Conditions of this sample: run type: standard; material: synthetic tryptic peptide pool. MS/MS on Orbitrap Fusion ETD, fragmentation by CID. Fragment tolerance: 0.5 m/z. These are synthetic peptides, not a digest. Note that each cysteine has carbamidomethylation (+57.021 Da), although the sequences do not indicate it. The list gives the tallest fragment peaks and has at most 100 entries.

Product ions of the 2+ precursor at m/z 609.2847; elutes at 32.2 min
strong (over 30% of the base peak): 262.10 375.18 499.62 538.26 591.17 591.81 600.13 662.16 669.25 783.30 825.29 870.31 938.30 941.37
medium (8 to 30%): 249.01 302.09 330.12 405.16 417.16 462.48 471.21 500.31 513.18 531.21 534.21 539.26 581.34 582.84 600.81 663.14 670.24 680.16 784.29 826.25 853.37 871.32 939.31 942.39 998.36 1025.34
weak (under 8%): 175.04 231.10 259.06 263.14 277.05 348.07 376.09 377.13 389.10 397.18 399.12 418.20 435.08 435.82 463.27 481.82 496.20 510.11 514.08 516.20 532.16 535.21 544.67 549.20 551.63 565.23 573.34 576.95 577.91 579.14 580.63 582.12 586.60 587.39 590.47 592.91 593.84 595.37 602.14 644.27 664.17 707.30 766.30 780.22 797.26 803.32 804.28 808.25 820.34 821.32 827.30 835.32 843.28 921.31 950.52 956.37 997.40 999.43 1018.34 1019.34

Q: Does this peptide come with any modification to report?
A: No modification to report.

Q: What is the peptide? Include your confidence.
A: EFASNMYLSR
Assignment confidence: confident, 99%

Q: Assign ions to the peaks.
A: 175.04 (y1+), 249.01 (a2+), 259.06 (b2-H2O+), 262.10 (y2+), 277.05 (b2+), 330.12 (b3-H2O+), 348.07 (b3+), 375.18 (y3+), 376.09 (y3+ isotope), 417.16 (b4-H2O+), 418.20 (b4-H2O+ isotope), 435.08 (b4+), 471.21 (y8++), 531.21 (b5-H2O+), 538.26 (y4+), 539.26 (y4+ isotope), 549.20 (b5+), 600.13 (parent-H2O++), 662.16 (b6-H2O+), 669.25 (y5+), 670.24 (y5+ isotope), 680.16 (b6+), 766.30 (y6-NH3+), 783.30 (y6+), 784.29 (y6+ isotope), 825.29 (b7-H2O+), 843.28 (b7+), 853.37 (y7-NH3+), 870.31 (y7+), 871.32 (y7+ isotope), 938.30 (b8-H2O+), 941.37 (y8+), 942.39 (y8+ isotope), 956.37 (b8+), 1025.34 (b9-H2O+)

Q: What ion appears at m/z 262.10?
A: Ion y2+ is the peak at m/z 262.10: the last 2 residues (SR), charge 1+.

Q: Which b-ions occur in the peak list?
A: b2, b3, b4, b5, b6, b7 and b8.

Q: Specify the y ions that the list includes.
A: y1, y2, y3, y4, y5, y6, y7 and y8.